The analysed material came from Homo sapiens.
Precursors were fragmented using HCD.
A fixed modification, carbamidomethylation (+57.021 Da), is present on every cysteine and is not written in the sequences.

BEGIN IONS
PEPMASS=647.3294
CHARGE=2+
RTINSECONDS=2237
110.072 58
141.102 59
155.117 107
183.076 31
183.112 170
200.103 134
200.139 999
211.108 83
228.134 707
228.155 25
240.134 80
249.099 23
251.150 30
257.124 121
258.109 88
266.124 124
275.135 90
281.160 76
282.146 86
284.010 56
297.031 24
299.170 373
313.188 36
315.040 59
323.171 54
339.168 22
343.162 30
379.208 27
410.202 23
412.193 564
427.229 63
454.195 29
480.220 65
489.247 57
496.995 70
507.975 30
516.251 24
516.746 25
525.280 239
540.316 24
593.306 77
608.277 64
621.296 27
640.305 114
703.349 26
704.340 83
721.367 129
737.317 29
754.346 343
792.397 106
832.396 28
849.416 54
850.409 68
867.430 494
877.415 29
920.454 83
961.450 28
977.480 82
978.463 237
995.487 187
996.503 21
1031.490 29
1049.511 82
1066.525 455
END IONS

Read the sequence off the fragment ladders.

For precursor m/z 647.3294 and charge 2+: neutral mass 1292.644 Da.

y series from the C-terminal end, starting value H2O + H+ (19.018):
y2 275.135: +256.117 = a gap consistent with Q + Q
y3 412.193: +137.058 = H
y4 525.280: +113.087 = L/I
y5 640.305: +115.025 = D
y6 754.346: +114.041 = N
y7 867.430: +113.084 = L/I
y8 995.487: +128.057 = Q
y9 1066.525: +71.038 = A
Step from the final y ion to the whole peptide (MH+): 227.13 = perhaps A + R, or L/I + N, or Q + V (order unknown)

b-ion series, N-terminus onward, starting at 1.007 (a proton):
b2 228.134: +227.127 = perhaps A + R, or L/I + N, or Q + V (order unknown)
b3 299.170: +71.036 = A
b4 427.229: +128.059 = Q
b5 540.316: +113.087 = L/I

These steps get as far as [227.127]AQLNDLH[256.117], leaving the gaps open. L = Leu or Ile.

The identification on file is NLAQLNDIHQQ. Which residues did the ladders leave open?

227.127: NL, 227.127 by calculation
256.117: QQ, 256.117 by calculation
Peptide mass: 1292.647 Da (calculated).

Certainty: secure, 99%
Matched peaks: 110.07 -> immonium H | 200.10 -> AQ internal | 200.14 -> a2 | 211.11 -> b2-NH3 | 228.13 -> b2 | 251.15 -> IH internal | 257.12 -> y2-H2O | 258.11 -> y2-NH3 | 266.12 -> HQ internal | 275.14 -> y2 | 281.16 -> b3-H2O | 282.15 -> b3-NH3 | 299.17 -> b3 | 313.19 -> LAQ internal | 343.16 -> LND internal | 379.21 -> IHQ internal | 410.20 -> b4-NH3 | 412.19 -> y3 | 427.23 -> b4 | 480.22 -> NDIH internal | 489.25 -> y8-H2O^2 | 525.28 -> y4 | 540.32 -> b5 | 640.31 -> y5 | 737.32 -> y6-NH3 | 754.35 -> y6 | 849.42 -> y7-H2O | 850.41 -> y7-NH3 | 867.43 -> y7 | 977.48 -> y8-H2O | 978.46 -> y8-NH3 | 995.49 -> y8 | 1066.53 -> y9